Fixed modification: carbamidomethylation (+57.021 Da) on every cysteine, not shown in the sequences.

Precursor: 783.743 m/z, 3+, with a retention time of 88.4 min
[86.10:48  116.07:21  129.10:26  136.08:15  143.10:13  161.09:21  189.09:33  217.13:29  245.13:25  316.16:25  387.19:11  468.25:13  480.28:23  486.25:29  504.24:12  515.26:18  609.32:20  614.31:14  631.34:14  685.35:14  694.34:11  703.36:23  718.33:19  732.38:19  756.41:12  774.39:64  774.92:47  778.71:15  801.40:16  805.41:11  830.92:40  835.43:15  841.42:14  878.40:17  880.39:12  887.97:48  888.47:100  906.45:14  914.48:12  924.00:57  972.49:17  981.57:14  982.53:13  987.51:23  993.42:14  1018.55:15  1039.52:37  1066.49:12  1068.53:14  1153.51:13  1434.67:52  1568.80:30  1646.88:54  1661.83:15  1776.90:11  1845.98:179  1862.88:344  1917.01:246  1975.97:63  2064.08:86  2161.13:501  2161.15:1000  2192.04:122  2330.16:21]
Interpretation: STPFAAQVAAERAGQAALEYGLK
Assignment confidence: 0.90
Formula: C104H165N29O33; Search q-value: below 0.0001; From protein: Small ribosomal subunit protein uS11 (rpsK, Q3K610); Order not fixed by the main ion series: S1-T2, V8-L18, Y20-K23
Peak annotations:
[86.10:48[imm(L/I)]  116.07:21[unassigned]  129.10:26[y1-H2O]  136.08:15[imm(Y)]  143.10:13[unassigned]  161.09:21[a2]  189.09:33[b2]  217.13:29[int(PF-CO)]  245.13:25[int(PF)]  316.16:25[unassigned]  387.19:11[unassigned]  468.25:13[unassigned]  480.28:23[y4]  486.25:29[unassigned]  504.24:12[b5]  515.26:18[int(PFAAQ)]  609.32:20[y5]  614.31:14[unassigned]  631.34:14[unassigned]  685.35:14[unassigned]  694.34:11[unassigned]  703.36:23[unassigned]  718.33:19[unassigned]  732.38:19[unassigned]  756.41:12[unassigned]  774.39:64[unassigned]  774.92:47[unassigned]  778.71:15[unassigned]  801.40:16[unassigned]  805.41:11[b17-H2O^2]  830.92:40[unassigned]  835.43:15[unassigned]  841.42:14[unassigned]  878.40:17[unassigned]  880.39:12[unassigned]  887.97:48[y17^2]  888.47:100[y17^2+i]  906.45:14[unassigned]  914.48:12[y18-H2O^2]  924.00:57[unassigned]  972.49:17[unassigned]  981.57:14[unassigned]  982.53:13[unassigned]  987.51:23[unassigned]  993.42:14[unassigned]  1018.55:15[unassigned]  1039.52:37[unassigned]  1066.49:12[unassigned]  1068.53:14[unassigned]  1153.51:13[unassigned]  1434.67:52[unassigned]  1568.80:30[unassigned]  1646.88:54[y16]  1661.83:15[unassigned]  1776.90:11[unassigned]  1845.98:179[y18]  1862.88:344[unassigned]  1917.01:246[y19]  1975.97:63[unassigned]  2064.08:86[y20]  2161.13:501[unassigned]  2161.15:1000[y21]  2192.04:122[unassigned]  2330.16:21[unassigned]]

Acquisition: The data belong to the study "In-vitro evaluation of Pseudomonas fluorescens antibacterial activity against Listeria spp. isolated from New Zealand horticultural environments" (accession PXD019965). Organism(s): Pseudomonas fluorescens. The sample: material: cells; medium: BHI broth; time: 24 h growth; extract: whole-cell lysate, tryptic digest. The digesting enzyme was trypsin. The measurements were made on TripleTOF 6600.